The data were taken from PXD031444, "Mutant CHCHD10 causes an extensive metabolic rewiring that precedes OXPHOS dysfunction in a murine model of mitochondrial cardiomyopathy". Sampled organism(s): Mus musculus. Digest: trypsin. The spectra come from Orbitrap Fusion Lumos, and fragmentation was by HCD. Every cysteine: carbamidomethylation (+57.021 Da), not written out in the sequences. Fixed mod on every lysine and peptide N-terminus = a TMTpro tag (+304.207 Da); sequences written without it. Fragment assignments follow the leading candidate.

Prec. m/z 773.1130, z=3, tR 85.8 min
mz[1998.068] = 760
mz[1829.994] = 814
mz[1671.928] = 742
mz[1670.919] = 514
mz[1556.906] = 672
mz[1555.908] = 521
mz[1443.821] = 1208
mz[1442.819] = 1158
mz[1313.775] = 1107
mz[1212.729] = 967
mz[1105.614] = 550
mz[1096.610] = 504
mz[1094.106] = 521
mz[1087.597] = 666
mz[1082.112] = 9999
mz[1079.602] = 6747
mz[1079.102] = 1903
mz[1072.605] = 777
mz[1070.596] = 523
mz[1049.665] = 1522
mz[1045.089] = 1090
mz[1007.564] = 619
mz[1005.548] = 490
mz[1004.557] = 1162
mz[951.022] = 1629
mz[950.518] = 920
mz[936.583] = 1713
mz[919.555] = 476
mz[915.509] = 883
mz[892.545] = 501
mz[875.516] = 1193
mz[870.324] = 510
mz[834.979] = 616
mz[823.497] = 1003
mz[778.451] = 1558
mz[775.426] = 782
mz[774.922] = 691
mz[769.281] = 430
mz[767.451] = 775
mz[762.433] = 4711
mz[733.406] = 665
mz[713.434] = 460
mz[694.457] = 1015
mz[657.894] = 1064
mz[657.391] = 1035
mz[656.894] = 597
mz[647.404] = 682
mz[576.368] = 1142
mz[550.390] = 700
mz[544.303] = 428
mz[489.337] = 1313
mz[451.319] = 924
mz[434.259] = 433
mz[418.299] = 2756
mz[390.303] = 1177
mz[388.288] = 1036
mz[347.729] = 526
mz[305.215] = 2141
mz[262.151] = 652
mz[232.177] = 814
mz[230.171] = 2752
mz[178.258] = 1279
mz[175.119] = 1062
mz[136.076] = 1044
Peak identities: 175.119 = y1, 262.151 = y2, 694.457 = y3, 347.729 = y3^2+, 823.497 = y4, 936.583 = y5, 1049.665 = y6, 1212.729 = y7, 1313.775 = y8, 657.391 = y8^2+, 1442.819 = y9, 1555.908 = y10, 778.451 = y10^2+, 1670.919 = y11, 950.518 = y14^2+, 418.299 = b1, 489.337 = b2, 576.368 = b3, 647.404 = b4, 762.433 = b5, 875.516 = b6, 1004.557 = b7, 1105.614 = b8, 919.555 = y5-NH3, 1087.597 = b8-H2O, 390.303 = a1, 136.076 = imm Y, 305.215 = tag ion, 657.894 = y8^2+ iso1, 951.022 = y14^2+ iso1, 1443.821 = y9 iso1, 1556.906 = y10 iso1, 1671.928 = y11 iso1
Assignment: LASADIETYLLEKSR (very strong, 99%)
PTMs: only the fixed ones
Error: -0.6 ppm
Matched intensity: 50%
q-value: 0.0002
Observed mass: 2316.317 Da
Residues the ladder does not order: none